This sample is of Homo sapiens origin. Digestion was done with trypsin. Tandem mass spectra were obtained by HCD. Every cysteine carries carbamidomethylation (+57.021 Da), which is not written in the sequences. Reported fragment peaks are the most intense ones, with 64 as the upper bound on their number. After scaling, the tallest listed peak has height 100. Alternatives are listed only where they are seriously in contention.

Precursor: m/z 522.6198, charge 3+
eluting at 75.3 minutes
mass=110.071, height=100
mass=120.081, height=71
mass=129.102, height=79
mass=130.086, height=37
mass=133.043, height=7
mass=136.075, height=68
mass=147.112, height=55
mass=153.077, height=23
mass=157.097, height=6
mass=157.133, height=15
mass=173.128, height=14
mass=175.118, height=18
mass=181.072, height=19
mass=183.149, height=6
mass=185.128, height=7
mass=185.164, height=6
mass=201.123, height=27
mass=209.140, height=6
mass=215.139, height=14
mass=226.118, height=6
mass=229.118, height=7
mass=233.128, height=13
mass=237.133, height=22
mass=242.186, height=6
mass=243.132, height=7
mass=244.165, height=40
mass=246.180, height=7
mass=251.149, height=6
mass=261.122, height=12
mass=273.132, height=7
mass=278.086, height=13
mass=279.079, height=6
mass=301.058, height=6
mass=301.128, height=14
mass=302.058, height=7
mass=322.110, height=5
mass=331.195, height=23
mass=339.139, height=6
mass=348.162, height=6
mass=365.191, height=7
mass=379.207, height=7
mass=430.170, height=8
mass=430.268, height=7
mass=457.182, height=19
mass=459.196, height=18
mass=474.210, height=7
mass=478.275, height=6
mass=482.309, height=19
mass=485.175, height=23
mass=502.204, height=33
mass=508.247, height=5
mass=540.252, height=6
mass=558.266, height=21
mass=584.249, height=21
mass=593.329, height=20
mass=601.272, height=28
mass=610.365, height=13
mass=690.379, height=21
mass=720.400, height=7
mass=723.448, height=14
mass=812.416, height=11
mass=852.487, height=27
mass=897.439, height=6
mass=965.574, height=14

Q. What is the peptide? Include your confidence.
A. {"[Carbamyl]-HTGYVIELQHVVK": 0.99}

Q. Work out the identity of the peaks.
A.
110.071	H immonium
129.102	y1-H2O
130.086	y1-NH3
136.075	Y immonium
147.112	y1
153.077	a1
173.128	y3++
181.072	b1
209.140	int(HV-CO)
215.139	int(IE-CO)
237.133	int(HV)
243.132	int(IE)
246.180	y2
339.139	b3
365.191	int(QHV)
379.207	int(LQH)
474.210	a4
478.275	int(LQHV)
482.309	y4
502.204	b4
508.247	int(ELQH)
601.272	b5
610.365	y5
723.448	y6
852.487	y7
965.574	y8